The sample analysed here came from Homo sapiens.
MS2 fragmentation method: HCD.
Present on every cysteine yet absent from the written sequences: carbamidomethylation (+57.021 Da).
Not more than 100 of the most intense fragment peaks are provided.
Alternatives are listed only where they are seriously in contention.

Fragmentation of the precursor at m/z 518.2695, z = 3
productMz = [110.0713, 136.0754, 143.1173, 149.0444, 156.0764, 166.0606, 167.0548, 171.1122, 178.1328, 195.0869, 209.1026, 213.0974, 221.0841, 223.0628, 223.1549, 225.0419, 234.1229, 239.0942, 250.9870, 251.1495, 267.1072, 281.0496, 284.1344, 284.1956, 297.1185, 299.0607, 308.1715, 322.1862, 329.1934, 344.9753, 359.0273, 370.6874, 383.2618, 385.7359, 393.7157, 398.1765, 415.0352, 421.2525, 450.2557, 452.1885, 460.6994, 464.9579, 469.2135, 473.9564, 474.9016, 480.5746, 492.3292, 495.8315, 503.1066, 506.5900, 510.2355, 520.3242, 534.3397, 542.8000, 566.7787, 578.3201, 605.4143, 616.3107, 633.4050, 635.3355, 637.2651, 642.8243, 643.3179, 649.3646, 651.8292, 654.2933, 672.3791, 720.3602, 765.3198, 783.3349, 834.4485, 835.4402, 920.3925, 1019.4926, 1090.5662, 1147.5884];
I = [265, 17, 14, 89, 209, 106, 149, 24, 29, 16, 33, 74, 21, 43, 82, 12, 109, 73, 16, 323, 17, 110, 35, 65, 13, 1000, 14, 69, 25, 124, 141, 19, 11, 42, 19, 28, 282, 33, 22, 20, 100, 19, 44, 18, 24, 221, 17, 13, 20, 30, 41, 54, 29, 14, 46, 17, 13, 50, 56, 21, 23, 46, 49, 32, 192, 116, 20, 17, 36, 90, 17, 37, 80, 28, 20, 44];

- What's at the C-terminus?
  H (histidine).

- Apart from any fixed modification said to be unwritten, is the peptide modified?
  No, there is none to report.

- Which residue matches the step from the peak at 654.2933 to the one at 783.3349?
  Observed 129.0416, residue mass 129.0426, matched to glutamate (E).

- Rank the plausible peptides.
  #1 LHAVLVHEGQANAGH | confident

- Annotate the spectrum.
  110.0713 -> H immonium | 143.1173 -> internal AV-CO | 156.0764 -> y1 | 171.1122 -> internal AV | 195.0869 -> y2-H2O | 209.1026 -> internal HA | 213.0974 -> y2 | 223.1549 -> a2 | 251.1495 -> b2 | 267.1072 -> internal HE | 284.1344 -> y3 | 284.1956 -> internal AVL | 308.1715 -> internal HAV | 322.1862 -> b3 | 383.2618 -> internal AVLV | 385.7359 -> b7++ | 398.1765 -> y4 | 421.2525 -> b4 | 450.2557 -> b8++ | 452.1885 -> y5-NH3 | 460.6994 -> y9++ | 469.2135 -> y5 | 480.5746 -> y14+++ | 510.2355 -> y10++ | 534.3397 -> b5 | 542.8000 -> b10++ | 566.7787 -> y11++ | 578.3201 -> b11++ | 605.4143 -> a6 | 616.3107 -> y12++ | 633.4050 -> b6 | 635.3355 -> b12++ | 637.2651 -> y7-NH3 | 642.8243 -> y13-H2O++ | 643.3179 -> y13-NH3++ | 651.8292 -> y13++ | 654.2933 -> y7 | 720.3602 -> y14++ | 765.3198 -> y8-H2O | 783.3349 -> y8 | 920.3925 -> y9